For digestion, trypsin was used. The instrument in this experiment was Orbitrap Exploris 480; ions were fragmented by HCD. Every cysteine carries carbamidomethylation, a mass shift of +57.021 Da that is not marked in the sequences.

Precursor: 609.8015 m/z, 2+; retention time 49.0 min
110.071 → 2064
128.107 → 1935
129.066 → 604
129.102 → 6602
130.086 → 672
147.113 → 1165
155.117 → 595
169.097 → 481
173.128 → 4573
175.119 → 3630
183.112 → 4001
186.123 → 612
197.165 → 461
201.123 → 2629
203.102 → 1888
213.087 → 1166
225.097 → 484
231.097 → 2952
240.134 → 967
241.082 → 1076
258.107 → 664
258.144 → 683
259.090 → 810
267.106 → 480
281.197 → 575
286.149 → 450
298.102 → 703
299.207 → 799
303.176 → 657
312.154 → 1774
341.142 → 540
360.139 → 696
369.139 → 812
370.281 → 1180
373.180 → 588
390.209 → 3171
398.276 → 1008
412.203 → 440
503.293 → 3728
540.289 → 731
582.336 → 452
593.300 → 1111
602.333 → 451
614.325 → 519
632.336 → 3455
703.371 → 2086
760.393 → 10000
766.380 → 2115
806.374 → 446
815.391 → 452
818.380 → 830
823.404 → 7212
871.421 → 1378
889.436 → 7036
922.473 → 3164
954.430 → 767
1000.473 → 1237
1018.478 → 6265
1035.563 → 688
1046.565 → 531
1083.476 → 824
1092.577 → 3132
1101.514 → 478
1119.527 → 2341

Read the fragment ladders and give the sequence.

Precursor at m/z 609.8015 and 2+, hence neutral mass 1217.588 Da.

y series, read from the C-terminus, starting from water plus a proton (19.018):
y1 175.119: +156.101 = R
y2 303.176: +128.057 = Q
y3 390.209: +87.033 = S
y4 503.293: +113.084 = L/I
y5 632.336: +129.043 = E
y6 703.371: +71.035 = A
y7 760.393: +57.022 = G
y8 889.436: +129.043 = E
y9 1018.478: +129.042 = E
y10 1119.527: +101.049 = T
Step from the final y ion to the whole peptide (MH+): 99.07 = V

Calculated mass 1217.589 Da; matched peptide VTEEGAELSQR. The mass differences alone cannot distinguish L from I.

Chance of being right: 99%
Fragment annotation: 175.119 y1 +R, 303.176 y2 +Q, 390.209 y3 +S, 503.293 y4 +L, 632.336 y5 +E, 703.371 y6 +A, 760.393 y7 +G, 889.436 y8 +E, 1018.478 y9 +E, 1119.527 y10 +T, 201.123 b2 +VT, 286.149 y2-17, 373.180 y3-17, 614.325 y5-18, 871.421 y8-18, 1000.473 y9-18, 1101.514 y10-18, 183.112 b2-18, 312.154 b3-18, 173.128 a2, 129.066 internal-GA, 203.102 internal-TE-28, 213.087 internal-TE-18, 231.097 internal-TE, 241.082 internal-EE-18, 258.107 internal-EGA, 259.090 internal-EE, 360.139 internal-TEE